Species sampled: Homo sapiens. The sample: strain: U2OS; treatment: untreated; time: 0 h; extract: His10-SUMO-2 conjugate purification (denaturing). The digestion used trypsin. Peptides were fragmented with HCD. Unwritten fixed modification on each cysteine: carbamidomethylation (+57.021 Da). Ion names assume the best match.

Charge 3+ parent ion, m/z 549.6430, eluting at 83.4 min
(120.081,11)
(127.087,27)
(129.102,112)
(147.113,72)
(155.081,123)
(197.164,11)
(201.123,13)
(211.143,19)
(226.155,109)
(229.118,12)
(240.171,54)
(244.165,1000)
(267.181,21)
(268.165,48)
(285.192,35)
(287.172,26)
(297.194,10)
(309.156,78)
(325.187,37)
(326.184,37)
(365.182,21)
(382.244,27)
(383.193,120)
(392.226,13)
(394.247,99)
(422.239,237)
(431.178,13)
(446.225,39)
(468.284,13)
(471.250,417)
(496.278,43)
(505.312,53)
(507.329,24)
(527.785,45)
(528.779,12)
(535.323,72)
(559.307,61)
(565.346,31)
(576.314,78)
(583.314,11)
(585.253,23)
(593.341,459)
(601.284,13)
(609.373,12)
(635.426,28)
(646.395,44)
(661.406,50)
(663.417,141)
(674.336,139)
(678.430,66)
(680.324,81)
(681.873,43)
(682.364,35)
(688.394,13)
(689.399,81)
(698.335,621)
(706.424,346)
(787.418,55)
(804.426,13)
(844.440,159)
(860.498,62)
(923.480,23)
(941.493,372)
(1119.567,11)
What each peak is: 147.113 [y1 +K] | 244.165 [y2 +P] | 446.225 [y4 +SD] | 559.307 [y5 +L] | 674.336 [y6 +D] | 787.418 [y7 +I] | 844.440 [y8 +G] | 941.493 [y9 +P] | 471.250 [y9 2+] | 681.873 [y14 2+] | 285.192 [b2 +(carb)-KL] | 382.244 [b3 +P] | 593.341 [b6 +PGG] | 706.424 [b7 +I] | 860.498 [b9 +PG] | 129.102 [y1-H2O] | 226.155 [y2-H2O] | 923.480 [y9-H2O] | 267.181 [b2-H2O] | 268.165 [b2-NH3] | 576.314 [b6-NH3] | 689.399 [b7-NH3] | 422.239 [b9-NH3 2+] | 565.346 [a6] | 678.430 [a7] | 127.087 [int(PG-CO)] | 155.081 [int(PG)] | 201.123 [int(LS)] | 211.143 [int(LP)] | 229.118 [int(ID)] | 309.156 [int(PPGG)] | 325.187 [int(PGGI)] | 383.193 [int(PGID)] | 431.178 [int(DLSD)] | 496.278 [int(PGIDL)]
Sequence: (carb)-KLPPGGIPGIDLSDPK
Estimated confidence: 0.70
Runners-up: (carb)-KLPPGGLPGIDLSDPK - 0.30
The sequence fits with Ile and with Leu.
Precursor neutral mass: 1645.907 Da